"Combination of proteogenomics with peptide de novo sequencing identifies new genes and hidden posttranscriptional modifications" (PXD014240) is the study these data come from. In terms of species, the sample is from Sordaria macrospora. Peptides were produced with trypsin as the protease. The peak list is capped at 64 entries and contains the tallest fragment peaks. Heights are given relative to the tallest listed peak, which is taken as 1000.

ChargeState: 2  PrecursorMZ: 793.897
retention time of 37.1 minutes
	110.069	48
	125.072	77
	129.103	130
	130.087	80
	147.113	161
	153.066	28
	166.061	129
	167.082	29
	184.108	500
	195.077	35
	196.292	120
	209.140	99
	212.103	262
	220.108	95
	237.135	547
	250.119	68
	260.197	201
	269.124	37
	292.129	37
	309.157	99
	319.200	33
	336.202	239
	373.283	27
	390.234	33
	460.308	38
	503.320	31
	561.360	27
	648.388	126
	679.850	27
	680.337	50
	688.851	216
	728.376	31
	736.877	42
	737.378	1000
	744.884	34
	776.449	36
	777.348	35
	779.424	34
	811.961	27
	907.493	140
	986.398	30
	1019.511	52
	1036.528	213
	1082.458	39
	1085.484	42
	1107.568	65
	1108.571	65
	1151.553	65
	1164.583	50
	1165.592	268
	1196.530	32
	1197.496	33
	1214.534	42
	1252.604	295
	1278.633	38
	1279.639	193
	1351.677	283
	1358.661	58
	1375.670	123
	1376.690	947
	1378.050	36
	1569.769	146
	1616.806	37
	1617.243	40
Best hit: NPPNGAEMQSTSILK
Estimated confidence: 99%
Mods: none
Elemental formula: C66H111N19O24S
Calculated mass: 1585.7770 Da
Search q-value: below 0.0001
Protein: Flavin-nucleotide-binding protein (SMACR_03861, A0A8S8ZK57)
Location: 164-178
Neutral mass: 1585.779 Da
Explained peaks:
- 147.113: y1
- 260.197: y2
- 373.283: y3
- 460.308: y4
- 561.360: y5
- 648.388: y6
- 776.449: y7
- 907.493: y8
- 1036.528: y9
- 1107.568: y10
- 1164.583: y11
- 1278.633: y12
- 1375.670: y13
- 736.877: y14++
- 212.103: b2
- 309.157: b3
- 1214.534: b12
- 129.103: y1-H2O
- 130.087: y1-NH3
- 1019.511: y9-NH3
- 1358.661: y13-NH3
- 195.077: b2-NH3
- 292.129: b3-NH3
- 1197.496: b12-NH3
- 184.108: a2
- 269.124: internal-PNG
- 1108.571: y10 isotope